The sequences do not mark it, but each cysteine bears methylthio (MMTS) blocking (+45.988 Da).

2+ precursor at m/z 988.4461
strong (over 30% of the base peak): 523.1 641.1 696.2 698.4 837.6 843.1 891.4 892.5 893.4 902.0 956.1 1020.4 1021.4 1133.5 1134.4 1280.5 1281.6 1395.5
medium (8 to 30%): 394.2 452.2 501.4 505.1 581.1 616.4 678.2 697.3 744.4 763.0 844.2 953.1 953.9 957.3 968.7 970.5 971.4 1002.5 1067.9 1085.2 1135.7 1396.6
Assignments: 452.2 is b3; 501.4 is y4; 581.1 is b4; 616.4 is y5; 641.1 is y10++; 678.2 is b5-H2O; 696.2 is b5; 697.3 is b5 iso1; 698.4 is y11++; 744.4 is y6; 763.0 is y12++; 837.6 is y13++; 843.1 is b6; 844.2 is b6 iso1; 891.4 is y7; 892.5 is y7 iso1; 902.0 is y14++; 956.1 is b7; 957.3 is b7 iso1; 1002.5 is y8-H2O; 1020.4 is y8; 1021.4 is y8 iso1; 1085.2 is b8; 1133.5 is y9; 1134.4 is y9 iso1; 1280.5 is y10; 1281.6 is y10 iso1; 1395.5 is y11; 1396.6 is y11 iso1
Putative peptide: [Acetyl]-MECEDFLEFQDIIKK
How sure: 0.99
Modifications: acetylation on the N-terminus | Share of listed intensity explained: 83% | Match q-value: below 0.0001 | Protein: Protein MIX23 (BEMITA_LOCUS521, A0A9P0EY81) | Protein positions: 1-15 | Organism: Bemisia tabaci

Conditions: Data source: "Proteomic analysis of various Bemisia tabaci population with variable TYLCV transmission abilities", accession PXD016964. Source species: Bemisia tabaci. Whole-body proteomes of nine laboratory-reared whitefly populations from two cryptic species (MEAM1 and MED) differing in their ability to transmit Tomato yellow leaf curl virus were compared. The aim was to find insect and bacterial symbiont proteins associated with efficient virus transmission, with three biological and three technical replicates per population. The sample: material: whole adult insects; medium: cotton seedlings. The sample was digested using trypsin. The instrument was LTQ Orbitrap Velos. MS2 resolution: low (0.5 m/z tolerance).